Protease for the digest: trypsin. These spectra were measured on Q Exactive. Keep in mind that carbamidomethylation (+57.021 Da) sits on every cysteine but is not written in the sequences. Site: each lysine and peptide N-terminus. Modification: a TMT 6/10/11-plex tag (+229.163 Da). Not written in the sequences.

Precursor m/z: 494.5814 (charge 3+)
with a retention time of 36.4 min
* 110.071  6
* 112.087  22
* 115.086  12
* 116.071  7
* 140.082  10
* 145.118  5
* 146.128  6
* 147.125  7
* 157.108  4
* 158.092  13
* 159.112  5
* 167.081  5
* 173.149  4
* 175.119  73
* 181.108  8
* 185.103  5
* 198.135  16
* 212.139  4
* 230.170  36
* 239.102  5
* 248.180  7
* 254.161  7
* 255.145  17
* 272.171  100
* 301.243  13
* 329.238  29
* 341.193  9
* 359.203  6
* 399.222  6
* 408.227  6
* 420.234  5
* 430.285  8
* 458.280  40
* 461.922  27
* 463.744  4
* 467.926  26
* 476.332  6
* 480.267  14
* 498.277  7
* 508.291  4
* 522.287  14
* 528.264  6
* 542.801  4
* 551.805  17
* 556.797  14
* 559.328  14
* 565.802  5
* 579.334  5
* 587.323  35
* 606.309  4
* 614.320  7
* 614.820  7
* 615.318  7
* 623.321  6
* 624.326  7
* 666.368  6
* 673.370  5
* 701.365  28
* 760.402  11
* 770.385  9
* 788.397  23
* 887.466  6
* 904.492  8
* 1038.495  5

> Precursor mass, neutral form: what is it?
1480.722 Da. Working: subtract the proton mass 1.00728 from the m/z, then multiply by 3.

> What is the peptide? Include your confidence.
VEENSVRS[+79.9663]PR (98%)

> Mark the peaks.
- 175.119: y1
- 272.171: y2
- 329.238: b1
- 458.280: b2
- 587.323: b3
- 701.365: b4
- 788.397: b5
- 887.466: b6
- 522.287: b7(2+)
- 157.108: y1-H2O
- 158.092: y1-NH3
- 254.161: y2-H2O
- 255.145: y2-NH3
- 341.193: y3-H3PO4
- 399.222: y7-H3PO4(2+)
- 463.744: y8-H3PO4(2+)
- 528.264: y9-H3PO4(2+)
- 770.385: b5-H2O
- 556.797: b8-H3PO4(2+)
- 301.243: a1
- 430.285: a2
- 559.328: a3
- 673.370: a4
- 760.402: a5
- 461.922: prec-H3PO4(3+)
- 112.087: imm R-NH3
- 230.170: intact tag

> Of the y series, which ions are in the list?
y1 and y2.

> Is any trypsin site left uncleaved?
The chain stayed uncut after R7, which makes 1.

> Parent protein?
PHD finger protein 3 (PHF3, Q92576), residues 118 to 127.

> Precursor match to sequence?
m/z calculated: 494.5819. Resulting error: -1.0 ppm.